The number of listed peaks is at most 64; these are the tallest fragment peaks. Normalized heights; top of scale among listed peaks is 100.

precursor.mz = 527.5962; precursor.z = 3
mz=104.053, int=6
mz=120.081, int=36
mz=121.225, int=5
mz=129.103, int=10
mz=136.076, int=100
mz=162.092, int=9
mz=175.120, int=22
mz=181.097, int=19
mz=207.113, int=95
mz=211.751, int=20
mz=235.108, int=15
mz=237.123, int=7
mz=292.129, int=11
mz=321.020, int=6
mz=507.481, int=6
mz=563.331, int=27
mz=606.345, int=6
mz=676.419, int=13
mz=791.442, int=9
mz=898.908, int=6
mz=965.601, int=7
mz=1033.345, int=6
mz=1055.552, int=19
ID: SFYQTYDIPYKR
Conf.: high
PTMs: none | Formula: C75H105N17O21 | Precursor mass error: -0.2 ppm | Matched intensity: 75% | Backbone bonds with an ion: 6 of 11 | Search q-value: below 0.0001 | Protein's organism: Bacillus subtilis | Precursor neutral mass: 1579.767 Da
Assignments: 120.081 is immonium F, 136.076 is immonium Y, 175.120 is y1, 207.113 is a2, 235.108 is b2, 292.129 is internal-YQ, 563.331 is y4, 676.419 is y5, 791.442 is y6, 1055.552 is y8

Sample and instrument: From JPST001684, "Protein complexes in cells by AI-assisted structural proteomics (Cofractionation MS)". The sample derives from Bacillus subtilis subsp. subtilis str. 168. Recorded for this sample: strain: 168. Cleaved with trypsin. Mass spectrometer used: Q Exactive.